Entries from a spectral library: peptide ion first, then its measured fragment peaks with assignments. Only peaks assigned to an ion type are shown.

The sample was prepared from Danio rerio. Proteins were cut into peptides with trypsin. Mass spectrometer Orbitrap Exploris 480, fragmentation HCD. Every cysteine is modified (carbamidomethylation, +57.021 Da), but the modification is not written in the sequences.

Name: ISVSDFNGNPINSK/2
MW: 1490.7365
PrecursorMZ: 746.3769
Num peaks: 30
120.081 14 immonium F
129.103 13 y1-H2O+
147.113 6 y1+
159.113 25 int. SV-CO
173.129 24 a2+
183.113 15 b2-H2O+
187.108 19 int. SV
201.124 54 b2+
234.146 12 y2+
274.141 6 int. SVS
282.183 22 b3-H2O+
284.125 6 int. VSD-H2O
302.135 6 int. VSD
325.190 10 int. NPI
331.161 8 y3-NH3+
348.189 41 y3+
350.138 7 int. SDF
541.300 7 y5-NH3+
558.326 100 y5+
672.366 12 y6+
729.388 38 y7+
843.430 37 y8+
990.507 33 y9+
1088.508 6 y10-NH3+
1105.526 32 y10+
1175.544 17 y11-NH3+
1192.568 79 y11+
1291.642 15 y12+
1361.647 6 y13-NH3+
1378.656 17 y13+
Reliability: 0.99

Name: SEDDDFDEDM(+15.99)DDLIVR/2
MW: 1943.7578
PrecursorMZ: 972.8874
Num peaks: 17
120.081 56 immonium F
175.119 68 y1+
189.087 70 a2+
217.081 70 b2+
274.188 44 y2+
346.088 70 int. DDD
387.268 39 y3+
447.144 44 b4+
544.144 38 b5-H2O+
562.159 54 b5+
615.384 52 y5+
928.476 70 y8-CH4SO+
992.466 53 y8+
1121.527 61 y9+
1172.546 100 y10-CH4SO+
1236.555 93 y10+
1383.614 61 y11+
Reliability: 0.99